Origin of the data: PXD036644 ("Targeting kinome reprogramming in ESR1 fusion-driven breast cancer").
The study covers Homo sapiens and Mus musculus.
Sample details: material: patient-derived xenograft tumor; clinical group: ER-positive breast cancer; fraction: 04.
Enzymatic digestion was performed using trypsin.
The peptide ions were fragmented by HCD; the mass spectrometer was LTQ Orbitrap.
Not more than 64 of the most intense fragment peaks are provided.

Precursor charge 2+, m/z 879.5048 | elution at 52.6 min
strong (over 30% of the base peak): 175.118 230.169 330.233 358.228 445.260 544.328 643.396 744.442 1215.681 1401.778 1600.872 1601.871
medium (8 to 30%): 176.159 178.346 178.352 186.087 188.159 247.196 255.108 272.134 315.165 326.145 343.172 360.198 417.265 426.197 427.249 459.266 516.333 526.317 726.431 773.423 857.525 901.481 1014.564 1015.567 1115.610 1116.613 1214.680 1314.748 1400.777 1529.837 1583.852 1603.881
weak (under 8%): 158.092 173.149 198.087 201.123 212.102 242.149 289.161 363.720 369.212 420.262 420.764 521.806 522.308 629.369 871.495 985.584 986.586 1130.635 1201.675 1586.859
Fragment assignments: y1-NH3 at 158.092 | y1 at 175.118 | internal QG at 186.087 | internal VT at 201.123 | intact tag at 230.169 | internal LQ at 242.149 | y2-NH3 at 272.134 | y2 at 289.161 | internal GSAV at 315.165 | a1 at 330.233 | y3-NH3 at 343.172 | b1 at 358.228 | y3 at 360.198 | a2 at 417.265 | b2-H2O at 427.249 | b2 at 445.260 | y4 at 459.266 | a3 at 516.333 | b3-H2O at 526.317 | b3 at 544.328 | y6 at 629.369 | b4 at 643.396 | b5-H2O at 726.431 | b5 at 744.442 | y8 at 773.423 | b6 at 857.525 | y9 at 901.481 | b7 at 985.584 | b7 M+1 at 986.586 | y10 at 1014.564 | y11 at 1115.610 | y12 at 1214.680 | y14 at 1400.777
Top hit: (tmt)-QSVVTLQGSAVVANR, probability 99%
PTMs: a TMT 6/10/11-plex tag on the N-terminus | Molecular formula: C72[13C]4H133N22[15N]O24 | Calculated monoisotopic mass: 1756.9998 Da | Error: -2.7 ppm | Protein: Protein phosphatase Slingshot homolog 3 (SSH3, Q8TE77) | Residues: 601-615 | Species: Homo sapiens | Neutral mass: 1756.995 Da